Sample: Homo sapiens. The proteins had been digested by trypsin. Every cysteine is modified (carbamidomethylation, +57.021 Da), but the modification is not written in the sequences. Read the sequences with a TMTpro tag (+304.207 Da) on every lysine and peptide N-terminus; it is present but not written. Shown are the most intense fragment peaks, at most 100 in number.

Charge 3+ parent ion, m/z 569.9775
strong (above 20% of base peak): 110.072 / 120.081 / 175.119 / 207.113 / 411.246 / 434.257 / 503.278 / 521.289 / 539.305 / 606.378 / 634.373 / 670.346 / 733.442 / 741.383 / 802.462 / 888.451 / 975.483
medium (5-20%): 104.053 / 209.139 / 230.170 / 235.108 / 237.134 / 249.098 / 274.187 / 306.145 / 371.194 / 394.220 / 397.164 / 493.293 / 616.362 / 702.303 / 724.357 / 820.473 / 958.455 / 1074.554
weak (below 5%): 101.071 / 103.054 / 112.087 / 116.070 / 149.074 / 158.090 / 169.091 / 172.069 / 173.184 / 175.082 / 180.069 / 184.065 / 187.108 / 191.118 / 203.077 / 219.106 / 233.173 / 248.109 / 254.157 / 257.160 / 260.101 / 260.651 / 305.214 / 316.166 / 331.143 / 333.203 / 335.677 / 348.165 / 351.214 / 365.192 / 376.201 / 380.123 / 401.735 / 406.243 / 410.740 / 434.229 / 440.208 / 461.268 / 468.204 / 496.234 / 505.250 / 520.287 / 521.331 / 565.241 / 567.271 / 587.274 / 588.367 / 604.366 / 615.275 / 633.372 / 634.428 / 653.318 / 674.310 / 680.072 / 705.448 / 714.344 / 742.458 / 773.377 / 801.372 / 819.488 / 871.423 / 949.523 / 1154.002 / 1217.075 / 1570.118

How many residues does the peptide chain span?
The peptide has 12 residues.

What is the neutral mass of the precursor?
Take the m/z, subtract 1.00728, multiply what remains by 3, and you get 1706.911 Da.

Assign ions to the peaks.
175.119: y1
274.187: y2
411.246: y3
539.305: y4
670.346: y5
335.677: y5(2+)
741.383: y6
371.194: y6(2+)
888.451: y7
975.483: y8
1074.554: y9
434.257: b1
521.289: b2
634.373: b3
733.442: b4
820.473: b5
158.090: y1-17
257.160: y2-17
394.220: y3-17
653.318: y5-17
724.357: y6-17
871.423: y7-17
958.455: y8-17
503.278: b2-18
616.362: b3-18
802.462: b5-18
949.523: b6-18
493.293: a2
606.378: a3
705.448: a4
187.108: int(VS)
207.113: int(SF-28)
209.139: int(HV-28)
235.108: int(SF)
237.134: int(HV)
306.145: int(SFA)
331.143: int(AMQ)
365.192: int(QHV)
397.164: int(MQH)
468.204: int(AMQH)
496.234: int(MQHV)
101.071: imm. Q
104.053: imm. M
110.072: imm. H
112.087: imm. R-17
120.081: imm. F
305.214: tag ion

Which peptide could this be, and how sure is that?
ESLVSFAMQHVR [almost certain, 99%]